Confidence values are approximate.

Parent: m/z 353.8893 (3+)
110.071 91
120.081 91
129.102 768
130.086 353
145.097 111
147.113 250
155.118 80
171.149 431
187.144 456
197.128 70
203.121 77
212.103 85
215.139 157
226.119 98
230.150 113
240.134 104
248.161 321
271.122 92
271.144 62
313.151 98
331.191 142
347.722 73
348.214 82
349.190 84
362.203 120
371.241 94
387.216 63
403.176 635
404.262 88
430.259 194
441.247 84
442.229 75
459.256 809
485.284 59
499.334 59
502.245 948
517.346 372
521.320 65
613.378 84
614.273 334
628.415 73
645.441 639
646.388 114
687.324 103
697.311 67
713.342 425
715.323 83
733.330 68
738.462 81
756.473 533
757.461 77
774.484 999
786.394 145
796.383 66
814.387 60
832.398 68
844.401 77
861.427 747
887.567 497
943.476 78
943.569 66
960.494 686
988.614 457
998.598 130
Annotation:
129.102: y1-H2O
130.086: y1-NH3
145.097: a2
147.113: y1
230.150: y2-H2O
248.161: y2
348.214: p-NH3+++
371.241: internal-IRT
404.262: y3
499.334: y4-H2O
517.346: y4
628.415: y5-NH3
645.441: y5
756.473: y6-H2O
757.461: y6-NH3
774.484: y6
887.567: y7
988.614: y8
Peptide: ATIEKIRTK
Posterior probability: 99%
Elemental formula: C46H86N14O14; Calculated mass: 1058.6448 Da; Backbone bonds with an ion: 8 of 8; From protein: Mitochondrial Rho GTPase 2 (RHOT2, Q8IXI1); Position in protein: 88-96; Organism: Homo sapiens
Likely interfering peptide: VVMRDPNTK (3+), giving y3 362.203, y4 459.256, y7 861.427, y8 960.494

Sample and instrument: The sample analysed here came from Homo sapiens. Sample details: material: primary tumor tissue (colon); clinical group: colorectal adenocarcinoma; extract: HLA class I peptides (W6/32 immunoprecipitation). The peptides were analyzed without enzymatic digestion. Which instrument? Orbitrap Ascend.